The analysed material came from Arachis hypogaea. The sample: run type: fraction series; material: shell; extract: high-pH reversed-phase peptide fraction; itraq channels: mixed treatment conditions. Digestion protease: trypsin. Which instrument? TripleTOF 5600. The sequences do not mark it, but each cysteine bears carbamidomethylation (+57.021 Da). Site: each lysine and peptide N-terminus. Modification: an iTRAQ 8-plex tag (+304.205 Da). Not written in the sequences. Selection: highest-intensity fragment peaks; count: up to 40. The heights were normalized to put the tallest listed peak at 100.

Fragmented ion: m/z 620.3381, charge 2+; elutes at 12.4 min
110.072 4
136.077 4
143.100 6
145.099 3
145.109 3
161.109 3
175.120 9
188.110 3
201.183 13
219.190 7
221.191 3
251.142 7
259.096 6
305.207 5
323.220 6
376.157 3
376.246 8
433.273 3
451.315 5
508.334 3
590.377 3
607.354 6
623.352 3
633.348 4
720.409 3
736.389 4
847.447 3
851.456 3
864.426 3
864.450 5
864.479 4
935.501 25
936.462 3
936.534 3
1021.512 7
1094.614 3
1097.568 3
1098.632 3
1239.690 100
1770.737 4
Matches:
- AQEAFLTR, high
Modified residues: only the fixed ones | Theoretical neutral mass: 1238.6926 Da | Mass error: -24.9 ppm | Backbone bonds with an ion: 5 of 7 | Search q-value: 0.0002 | Neutral mass: 1238.662 Da | Order taken from the database: A4-F5, L6-T7
Assignments: {"175.120": "y1", "305.207": "whole tag", "376.246": "b1", "607.354": "y5", "633.348": "b3", "736.389": "y6", "847.447": "y7-17", "851.456": "b5", "864.450": "y7", "1239.690": "precursor"}